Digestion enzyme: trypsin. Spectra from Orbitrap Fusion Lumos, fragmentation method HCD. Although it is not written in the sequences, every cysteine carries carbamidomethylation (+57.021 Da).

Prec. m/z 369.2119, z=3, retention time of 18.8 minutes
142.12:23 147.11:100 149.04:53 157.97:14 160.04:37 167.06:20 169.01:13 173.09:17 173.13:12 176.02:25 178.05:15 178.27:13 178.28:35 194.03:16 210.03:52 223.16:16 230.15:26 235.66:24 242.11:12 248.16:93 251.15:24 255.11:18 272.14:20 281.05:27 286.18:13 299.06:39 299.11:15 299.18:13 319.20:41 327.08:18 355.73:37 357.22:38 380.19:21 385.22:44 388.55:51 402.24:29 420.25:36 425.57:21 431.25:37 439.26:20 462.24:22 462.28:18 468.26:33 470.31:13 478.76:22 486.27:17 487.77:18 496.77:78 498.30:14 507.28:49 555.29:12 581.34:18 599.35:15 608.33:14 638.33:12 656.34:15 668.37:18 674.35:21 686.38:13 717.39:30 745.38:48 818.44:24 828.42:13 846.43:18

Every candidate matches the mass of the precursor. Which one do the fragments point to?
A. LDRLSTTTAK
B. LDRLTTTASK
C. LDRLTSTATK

C - LDRLTSTATK.

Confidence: 99%
Fragment assignments:
mz,ion
147.11,y1
248.16,y2
496.77,y9++
507.28,y5
385.22,b3
319.20,y3
357.22,a3
420.25,y4
230.15,y2-H2O
439.26,y8++
487.77,y9-H2O++
668.37,b6-H2O
581.34,b5-H2O
486.27,internal DRLT
599.35,b5
498.30,b4
608.33,y6
686.38,b6
470.31,a4